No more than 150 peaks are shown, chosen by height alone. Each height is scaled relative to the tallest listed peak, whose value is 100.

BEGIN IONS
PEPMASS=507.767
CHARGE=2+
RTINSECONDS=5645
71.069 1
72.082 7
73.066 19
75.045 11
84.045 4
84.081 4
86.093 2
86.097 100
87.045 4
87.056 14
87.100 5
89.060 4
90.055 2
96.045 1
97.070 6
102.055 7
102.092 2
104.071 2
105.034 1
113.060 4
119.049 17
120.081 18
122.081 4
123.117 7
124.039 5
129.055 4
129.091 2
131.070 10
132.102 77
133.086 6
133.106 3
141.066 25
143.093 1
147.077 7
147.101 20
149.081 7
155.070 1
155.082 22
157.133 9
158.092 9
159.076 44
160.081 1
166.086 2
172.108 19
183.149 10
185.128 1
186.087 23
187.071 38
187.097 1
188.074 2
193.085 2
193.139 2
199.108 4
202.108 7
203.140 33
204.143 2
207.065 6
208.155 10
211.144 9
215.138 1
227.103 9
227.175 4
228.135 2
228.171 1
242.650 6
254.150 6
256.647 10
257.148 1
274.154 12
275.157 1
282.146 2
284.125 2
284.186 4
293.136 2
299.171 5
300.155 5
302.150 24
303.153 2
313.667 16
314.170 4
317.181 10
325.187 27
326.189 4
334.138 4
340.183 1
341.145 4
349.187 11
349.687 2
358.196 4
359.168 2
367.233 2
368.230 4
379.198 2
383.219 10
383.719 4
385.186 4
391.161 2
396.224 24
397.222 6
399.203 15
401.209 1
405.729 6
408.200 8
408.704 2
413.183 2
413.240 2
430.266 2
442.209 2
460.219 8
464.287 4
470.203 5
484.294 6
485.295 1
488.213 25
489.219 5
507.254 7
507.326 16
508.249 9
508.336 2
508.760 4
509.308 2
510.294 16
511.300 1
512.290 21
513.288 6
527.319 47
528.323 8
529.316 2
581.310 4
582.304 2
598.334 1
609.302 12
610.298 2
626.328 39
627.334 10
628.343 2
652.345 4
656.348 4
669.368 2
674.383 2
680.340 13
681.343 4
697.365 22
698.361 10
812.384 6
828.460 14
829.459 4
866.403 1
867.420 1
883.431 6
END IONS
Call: GEPGFPLNAI
Posterior probability: 99%
Monoisotopic mass: 1013.5182 Da | Explained intensity: 54% | Bonds covered: 8 of 9 | From protein: Actin-related protein 2/3 complex subunit 3 (ARPC3, O15145) | Organism: Homo sapiens | Residues the ladder does not order: G1-E2
Marked peaks: [(132.102, "y1"), (203.140, "y2"), (317.181, "y3"), (430.266, "y4"), (527.319, "y5"), (674.383, "y6"), (828.460, "y8"), (187.071, "b2"), (284.125, "b3"), (341.145, "b4"), (488.213, "b5"), (883.431, "b9"), (185.128, "y2-H2O"), (299.171, "y3-H2O"), (300.155, "y3-NH3"), (413.240, "y4-NH3"), (510.294, "y5-NH3"), (470.203, "b5-H2O"), (680.340, "b7-H2O"), (866.403, "b9-NH3"), (159.076, "a2"), (460.219, "a5"), (302.150, "internal PGF"), (325.187, "internal PLN"), (396.224, "internal PLNA"), (399.203, "internal PGFP"), (512.290, "internal PGFPL"), (626.328, "internal PGFPLN"), (84.045, "immonium E-H2O"), (86.097, "immonium L/I"), (87.056, "immonium N"), (102.055, "immonium E"), (120.081, "immonium F"), (87.100, "immonium L/I 13C"), (133.106, "y1 13C"), (160.081, "a2 13C"), (188.074, "b2 13C"), (204.143, "y2 13C"), (303.153, "internal PGF 13C"), (326.189, "internal PLN 13C"), (489.219, "b5 13C"), (511.300, "y5-NH3 13C"), (528.323, "y5 13C"), (627.334, "internal PGFPLN 13C"), (628.343, "internal PGFPLN 13C2"), (681.343, "b7-H2O 13C"), (829.459, "y8 13C")]

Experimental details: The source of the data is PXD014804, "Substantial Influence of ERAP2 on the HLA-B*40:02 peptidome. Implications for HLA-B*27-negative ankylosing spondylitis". The biological material was derived from Homo sapiens. Sample details: strain: HMy2.C1R transfected with HLA-B*40:02; material: B lymphoblastoid cells; extract: HLA class I-bound peptides (W6/32 immunoaffinity, acid elution). Data were acquired on peptides that had not been treated with a protease. The instrument was Q Exactive, and the fragmentation method was HCD.